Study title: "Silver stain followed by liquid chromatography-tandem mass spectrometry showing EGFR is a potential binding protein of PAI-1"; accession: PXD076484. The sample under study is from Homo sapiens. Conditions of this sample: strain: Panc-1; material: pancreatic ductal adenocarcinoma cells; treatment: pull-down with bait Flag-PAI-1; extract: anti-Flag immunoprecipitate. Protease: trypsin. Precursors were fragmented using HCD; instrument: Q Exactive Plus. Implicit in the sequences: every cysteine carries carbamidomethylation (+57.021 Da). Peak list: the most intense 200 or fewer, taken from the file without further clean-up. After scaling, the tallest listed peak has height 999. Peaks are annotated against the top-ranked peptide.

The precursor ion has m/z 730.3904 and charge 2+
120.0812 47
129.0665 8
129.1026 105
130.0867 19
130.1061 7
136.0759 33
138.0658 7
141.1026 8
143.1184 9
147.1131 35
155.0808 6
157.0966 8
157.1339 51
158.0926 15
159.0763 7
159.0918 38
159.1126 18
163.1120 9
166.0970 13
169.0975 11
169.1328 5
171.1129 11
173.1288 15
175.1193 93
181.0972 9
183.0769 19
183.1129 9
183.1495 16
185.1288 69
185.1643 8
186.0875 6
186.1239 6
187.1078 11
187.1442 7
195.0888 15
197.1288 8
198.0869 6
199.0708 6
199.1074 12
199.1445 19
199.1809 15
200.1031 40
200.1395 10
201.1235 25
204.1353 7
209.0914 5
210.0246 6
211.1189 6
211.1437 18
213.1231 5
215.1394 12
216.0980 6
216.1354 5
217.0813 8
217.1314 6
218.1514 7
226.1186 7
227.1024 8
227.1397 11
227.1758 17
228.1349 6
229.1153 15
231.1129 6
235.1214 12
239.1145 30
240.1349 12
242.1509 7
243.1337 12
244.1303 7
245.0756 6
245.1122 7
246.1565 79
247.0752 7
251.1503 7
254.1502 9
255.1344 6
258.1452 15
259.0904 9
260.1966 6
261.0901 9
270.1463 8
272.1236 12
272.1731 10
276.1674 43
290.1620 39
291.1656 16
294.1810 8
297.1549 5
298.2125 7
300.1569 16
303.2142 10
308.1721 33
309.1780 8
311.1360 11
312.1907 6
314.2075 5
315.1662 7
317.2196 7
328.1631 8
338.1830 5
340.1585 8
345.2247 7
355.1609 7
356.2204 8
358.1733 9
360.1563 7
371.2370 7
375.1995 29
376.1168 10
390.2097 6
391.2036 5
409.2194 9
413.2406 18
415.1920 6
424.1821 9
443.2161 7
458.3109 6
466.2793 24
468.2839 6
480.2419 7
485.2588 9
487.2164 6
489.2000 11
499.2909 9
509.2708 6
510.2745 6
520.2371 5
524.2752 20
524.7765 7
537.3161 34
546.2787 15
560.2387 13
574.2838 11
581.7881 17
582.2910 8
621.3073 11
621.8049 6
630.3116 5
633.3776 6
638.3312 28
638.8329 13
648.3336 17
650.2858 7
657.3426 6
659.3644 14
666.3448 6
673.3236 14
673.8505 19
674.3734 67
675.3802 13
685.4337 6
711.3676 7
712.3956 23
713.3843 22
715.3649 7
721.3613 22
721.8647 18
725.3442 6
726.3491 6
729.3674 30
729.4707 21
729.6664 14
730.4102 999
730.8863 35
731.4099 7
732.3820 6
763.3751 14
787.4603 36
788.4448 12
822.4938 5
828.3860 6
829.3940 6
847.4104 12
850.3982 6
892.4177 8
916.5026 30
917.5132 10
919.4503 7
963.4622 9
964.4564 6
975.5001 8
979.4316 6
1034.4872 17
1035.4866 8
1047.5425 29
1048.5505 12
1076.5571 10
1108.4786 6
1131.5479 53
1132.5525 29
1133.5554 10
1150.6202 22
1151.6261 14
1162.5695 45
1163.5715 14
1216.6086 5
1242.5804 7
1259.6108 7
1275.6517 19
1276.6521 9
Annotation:
129.1026  y1-H2O
130.0867  y1-NH3
130.1061  y1-H2O 13C
136.0759  Imm-Y
147.1131  y1
157.1339  a2
185.1288  b2
298.2125  b3
300.1569  ALD internal
303.2142  y2
360.1563  LDM internal
376.1168  DME internal
413.2406  b4
466.2793  y3
489.2000  LDME internal
524.2752  y8++
524.7765  y8++ 13C
537.3161  y4
581.7881  y9++
582.2910  y9++ 13C
638.3312  y10++
638.8329  y10++ 13C
648.3336  b11-H2O++
657.3426  b11++
673.3236  b6
673.8505  y11++
674.3734  y5
675.3802  y5 13C
787.4603  y6
916.5026  y7
917.5132  y7 13C
1047.5425  y8
1048.5505  y8 13C
1162.5695  y9
1163.5715  y9 13C
1275.6517  y10
1276.6521  y10 13C
Top hit: LALDMEIHAYRK - 0.99
Modifications: none
Calculated mass: 1458.7653 Da
Intensity explained: 23%
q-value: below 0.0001
Source protein: Prelamin-A/C (LMNA, P02545)
Measured neutral mass: 1458.766 Da